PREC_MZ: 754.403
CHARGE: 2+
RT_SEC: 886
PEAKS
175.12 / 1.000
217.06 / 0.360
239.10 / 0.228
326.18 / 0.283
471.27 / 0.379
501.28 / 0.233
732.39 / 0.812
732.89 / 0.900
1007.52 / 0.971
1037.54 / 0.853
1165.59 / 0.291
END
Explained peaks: {"175.12": "y(1)", "471.27": "y(4)", "1007.52": "y(9)", "501.28": "b(5)", "1037.54": "b(10)", "1165.59": "b(11)", "326.18": "y(3)-NH3"}
Best hit: TTAARPNPVEQPAR
How sure: 0.90
Calculated monoisotopic mass: 1506.7903 Da; Share of listed intensity explained: 64%; Bonds covered: 4 of 13; From protein: WD-repeat protein (FRAAL0698, Q0RST7); Species: Frankia alni; Measured neutral mass: 1506.791 Da

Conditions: The analysed material came from Frankia alni ACN14a. Experimental condition: strain: ACN14a. The protease used was trypsin. Tandem mass spectra were obtained on Q Exactive.